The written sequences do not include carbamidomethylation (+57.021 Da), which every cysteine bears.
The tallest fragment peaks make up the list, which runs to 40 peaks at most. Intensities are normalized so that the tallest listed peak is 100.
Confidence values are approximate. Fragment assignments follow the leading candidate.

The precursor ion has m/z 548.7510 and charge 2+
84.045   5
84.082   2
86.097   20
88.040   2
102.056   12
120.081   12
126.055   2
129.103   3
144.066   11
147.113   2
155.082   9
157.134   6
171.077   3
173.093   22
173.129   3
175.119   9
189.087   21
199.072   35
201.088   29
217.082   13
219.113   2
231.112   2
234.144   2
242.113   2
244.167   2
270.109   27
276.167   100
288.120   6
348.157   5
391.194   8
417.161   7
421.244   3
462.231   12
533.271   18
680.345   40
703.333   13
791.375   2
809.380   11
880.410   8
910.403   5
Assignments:
276.167 → y2
680.345 → y6
199.072 → b2-H2O
201.088 → internal AE
270.109 → b3-H2O
173.093 → internal TA
189.087 → a2
533.271 → y5
217.082 → b2
102.056 → immonium E
120.081 → immonium F
462.231 → y4
809.380 → y7
155.082 → internal TA-H2O
175.119 → y1
880.410 → y8
391.194 → y3
417.161 → b4
288.120 → b3
348.157 → internal AEF
84.045 → immonium E-H2O
219.113 → internal FA
88.040 → a1
791.375 → y7-H2O
Sequences that fit:
#1 DTAEFAAN[Deamidated]TR: 99%
Modifications: deamidation on N8 | Matched intensity: 84% | Bond coverage: 8 of 9 | Protein: Perilipin-1 (PLIN1, O60240) | Residues: 159-168 | Organism: Homo sapiens | Neutral mass: 1095.487 Da

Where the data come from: The sample was prepared from Homo sapiens. Experimental condition: material: omental adipose tissue; method: label-free, Q Exactive. Proteins were cut into peptides with trypsin. Precursor fragmentation: HCD.